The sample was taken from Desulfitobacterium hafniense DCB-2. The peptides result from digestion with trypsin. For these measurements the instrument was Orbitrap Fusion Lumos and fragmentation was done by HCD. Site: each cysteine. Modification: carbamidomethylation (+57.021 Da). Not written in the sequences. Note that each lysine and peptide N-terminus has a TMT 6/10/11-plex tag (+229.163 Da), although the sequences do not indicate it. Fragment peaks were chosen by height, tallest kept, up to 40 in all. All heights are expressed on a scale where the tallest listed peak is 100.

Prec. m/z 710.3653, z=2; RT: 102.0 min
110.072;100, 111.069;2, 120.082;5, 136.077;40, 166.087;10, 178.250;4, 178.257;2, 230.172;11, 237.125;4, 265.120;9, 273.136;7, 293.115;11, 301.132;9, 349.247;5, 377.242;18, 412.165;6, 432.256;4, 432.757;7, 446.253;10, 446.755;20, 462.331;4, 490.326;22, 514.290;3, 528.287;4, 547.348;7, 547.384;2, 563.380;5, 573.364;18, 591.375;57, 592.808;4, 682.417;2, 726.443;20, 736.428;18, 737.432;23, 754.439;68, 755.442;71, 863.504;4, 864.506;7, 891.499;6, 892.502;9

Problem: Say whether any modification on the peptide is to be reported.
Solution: No, nothing to report.

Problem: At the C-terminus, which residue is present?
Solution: That is phenylalanine (F).

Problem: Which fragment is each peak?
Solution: 166.087 y1, 237.125 y2, 377.242 b1, 490.326 b2, 591.375 b3, 754.439 b4, 891.499 b5, 446.253 b5++, 573.364 b3-H2O, 736.428 b4-H2O, 349.247 a1, 462.331 a2, 563.380 a3, 726.443 a4, 863.504 a5, 265.120 internal TY, 273.136 internal YH-CO, 293.115 internal YE, 301.132 internal YH, 110.072 imm H, 120.082 imm F, 136.077 imm Y, 230.172 tag ion

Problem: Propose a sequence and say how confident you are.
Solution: FLTYHYEAF, near certain, 99%

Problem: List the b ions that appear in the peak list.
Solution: b1, b2, b3, b4 and b5.

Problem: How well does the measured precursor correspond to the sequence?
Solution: m/z (calc) = 710.3609; error = +6.1 ppm.

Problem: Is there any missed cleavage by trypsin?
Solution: Missed cleavages: none.